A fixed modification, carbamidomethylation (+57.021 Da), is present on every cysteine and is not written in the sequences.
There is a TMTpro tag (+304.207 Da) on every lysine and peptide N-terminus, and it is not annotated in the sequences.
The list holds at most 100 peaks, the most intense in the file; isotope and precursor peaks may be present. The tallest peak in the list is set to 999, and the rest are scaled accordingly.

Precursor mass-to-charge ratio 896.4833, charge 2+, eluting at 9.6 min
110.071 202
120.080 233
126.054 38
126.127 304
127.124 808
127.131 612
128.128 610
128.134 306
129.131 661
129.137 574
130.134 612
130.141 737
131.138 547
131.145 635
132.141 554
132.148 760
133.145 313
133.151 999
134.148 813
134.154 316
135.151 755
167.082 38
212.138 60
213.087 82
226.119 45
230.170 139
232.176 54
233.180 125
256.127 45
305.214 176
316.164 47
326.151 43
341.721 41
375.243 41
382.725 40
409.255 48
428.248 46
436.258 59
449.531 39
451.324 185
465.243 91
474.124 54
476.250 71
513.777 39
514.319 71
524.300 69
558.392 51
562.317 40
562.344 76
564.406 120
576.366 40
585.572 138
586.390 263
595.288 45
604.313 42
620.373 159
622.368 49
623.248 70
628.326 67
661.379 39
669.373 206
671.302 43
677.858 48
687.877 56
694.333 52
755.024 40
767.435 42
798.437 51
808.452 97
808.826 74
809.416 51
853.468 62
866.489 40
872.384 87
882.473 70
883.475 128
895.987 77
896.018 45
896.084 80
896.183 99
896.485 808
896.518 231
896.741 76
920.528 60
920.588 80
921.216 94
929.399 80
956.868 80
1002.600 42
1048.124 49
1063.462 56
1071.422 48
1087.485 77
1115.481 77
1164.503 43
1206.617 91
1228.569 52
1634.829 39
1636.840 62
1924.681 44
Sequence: CYEDGWLIK
Confidence: 85%
Elemental formula: C70[13C]14H128N14[15N]4O22S | Theoretical neutral mass: 1790.9522 Da | Intensity explained: 71% | Backbone bonds with an ion: 6 of 8 | Protein: Glycine cleavage system H protein, mitochondrial (GCSH, P23434) | Position in protein: 138-146 | Order not shown by the fragments: Y2-D4
Annotated peaks: tag reporter at 133.15, tag reporter at 134.15, tag reporter at 127.12, parent++ at 896.49, tag reporter at 132.15, tag reporter at 135.15, tag reporter at 130.14, tag reporter at 129.13, tag reporter at 131.15, tag reporter at 127.13, tag reporter at 130.13, tag reporter at 128.13, tag reporter at 129.14, tag reporter at 132.14, tag reporter at 131.14, tag reporter at 134.15, tag reporter at 133.15, tag reporter at 128.13, tag reporter at 126.13, y1+ at 451.32, whole tag at 305.21, y2+ at 564.41, b1+ at 465.24, b4+ at 872.38, y5+ at 920.59, b5+ at 929.40, b6+ at 1115.48, a6+ at 1087.49, b7+ at 1228.57

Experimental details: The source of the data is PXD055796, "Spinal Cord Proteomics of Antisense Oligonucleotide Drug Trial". Organism: Homo sapiens. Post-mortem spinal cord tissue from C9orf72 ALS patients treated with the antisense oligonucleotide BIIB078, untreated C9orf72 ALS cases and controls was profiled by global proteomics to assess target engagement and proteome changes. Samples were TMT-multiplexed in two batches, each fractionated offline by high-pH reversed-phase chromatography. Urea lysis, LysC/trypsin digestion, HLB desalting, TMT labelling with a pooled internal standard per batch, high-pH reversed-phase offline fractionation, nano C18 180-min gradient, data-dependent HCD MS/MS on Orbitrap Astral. Recorded for this sample: run type: fraction series; material: spinal cord tissue; extract: high-pH reversed-phase peptide fraction; fraction: 87. The peptides result from digestion with trypsin. Spectra were recorded on Orbitrap Astral using HCD fragmentation.